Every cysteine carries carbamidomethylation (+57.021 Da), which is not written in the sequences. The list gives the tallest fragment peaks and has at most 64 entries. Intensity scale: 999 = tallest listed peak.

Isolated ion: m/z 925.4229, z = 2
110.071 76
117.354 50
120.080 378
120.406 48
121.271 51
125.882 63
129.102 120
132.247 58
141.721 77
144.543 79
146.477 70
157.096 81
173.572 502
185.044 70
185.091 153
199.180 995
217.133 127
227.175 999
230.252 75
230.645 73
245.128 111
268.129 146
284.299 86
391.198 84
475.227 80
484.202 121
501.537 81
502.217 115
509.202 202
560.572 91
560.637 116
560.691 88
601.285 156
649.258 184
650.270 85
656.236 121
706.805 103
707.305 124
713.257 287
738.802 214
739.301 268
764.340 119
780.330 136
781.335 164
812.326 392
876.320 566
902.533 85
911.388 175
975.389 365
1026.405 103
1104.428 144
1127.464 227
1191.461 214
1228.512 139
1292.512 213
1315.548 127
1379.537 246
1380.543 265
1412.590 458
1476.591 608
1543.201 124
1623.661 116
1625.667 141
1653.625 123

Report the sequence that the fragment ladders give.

Neutral precursor mass: 1848.831 Da, from m/z 925.4229 at charge 2+.

Take water plus a proton (19.018) as the start and read the y series from the C-terminus:
y? 509.202: +490.184 = a gap, not read here
y? 656.236: +147.034 = M(+15.99)
y? 713.257: +57.021 = G
y? 876.320: +163.063 = Y
y? 975.389: +99.069 = V
y? 1104.428: +129.039 = E
y? 1191.461: +87.033 = S
y? 1292.512: +101.051 = T
y? 1379.537: +87.025 = S
y? 1476.591: +97.054 = P
y? 1623.661: +147.070 = F
How far from the last y ion to MH+? 226.18 = a gap consistent with L/I + L/I

What the steps support is <226.18>FPSTSEVYGM(ox)<490.184>; they leave the rest open.

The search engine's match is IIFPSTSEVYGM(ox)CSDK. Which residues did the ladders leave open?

Gap 226.18 -> II (226.168)
Gap 490.184 -> C(cam)SDK (490.185)
The whole peptide comes to 1848.827 Da, against 1848.831 measured.

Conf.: very high
Annotation: immonium F (120.080), y1-H2O (129.102), int. PS-CO (157.096), int. PS (185.091), a2 (199.180), int. FP-CO (217.133), b2 (227.175), int. FP (245.128), int. PSTSE (502.217), y4 (509.202), int. PSTSEV (601.285), y6-CH4SO (649.258), y6-CH4SO isotope (650.270), y5 (656.236), y13-CH4SO++ (706.805), y13-CH4SO++ isotope (707.305), y6 (713.257), y13++ (738.802), y13++ isotope (739.301), y14-CH4SO++ (780.330), y14++ (812.326), y7 (876.320), y8-CH4SO (911.388), y8 (975.389), y9 (1104.428), y10-CH4SO (1127.464), y10 (1191.461), y11-CH4SO (1228.512), y11 (1292.512), y12-CH4SO (1315.548), y12 (1379.537), y12 isotope (1380.543), y13-CH4SO (1412.590), y13 (1476.591), y14 (1623.661)